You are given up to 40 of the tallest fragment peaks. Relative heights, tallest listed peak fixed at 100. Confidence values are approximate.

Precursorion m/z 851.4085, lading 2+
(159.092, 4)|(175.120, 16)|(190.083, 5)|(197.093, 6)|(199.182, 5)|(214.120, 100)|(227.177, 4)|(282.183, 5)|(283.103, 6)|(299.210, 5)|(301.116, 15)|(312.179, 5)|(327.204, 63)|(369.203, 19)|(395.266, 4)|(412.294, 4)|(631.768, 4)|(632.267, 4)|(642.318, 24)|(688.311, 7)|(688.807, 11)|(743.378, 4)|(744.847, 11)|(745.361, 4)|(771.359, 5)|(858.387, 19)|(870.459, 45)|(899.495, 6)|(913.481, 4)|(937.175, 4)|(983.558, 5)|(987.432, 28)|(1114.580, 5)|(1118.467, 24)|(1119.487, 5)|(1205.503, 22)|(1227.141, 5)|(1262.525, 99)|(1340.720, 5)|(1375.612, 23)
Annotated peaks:
159.092 imm(W)
175.120 y1
197.093 b2-NH3
199.182 internal LL-CO
214.120 b2
227.177 internal LL
299.210 a3
312.179 y2
327.204 b3
369.203 y3
631.768 y11^2+
632.267 y11^2+ M+1
642.318 y5
688.311 y12^2+
688.807 y12^2+ M+1
744.847 y13^2+
771.359 y6
858.387 y7
987.432 y8
1118.467 y9
1205.503 y10
1262.525 y11
1375.612 y12
Match: VNLLGSMESESWGHR (prob. 0.99)
Calculated monoisotopic mass: 1700.7941 Da
Taxon: Homo sapiens
Residues whose order the peaks leave open: V1-N2, S11-W12

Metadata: Species sampled: Homo sapiens. Fragmentation type: HCD.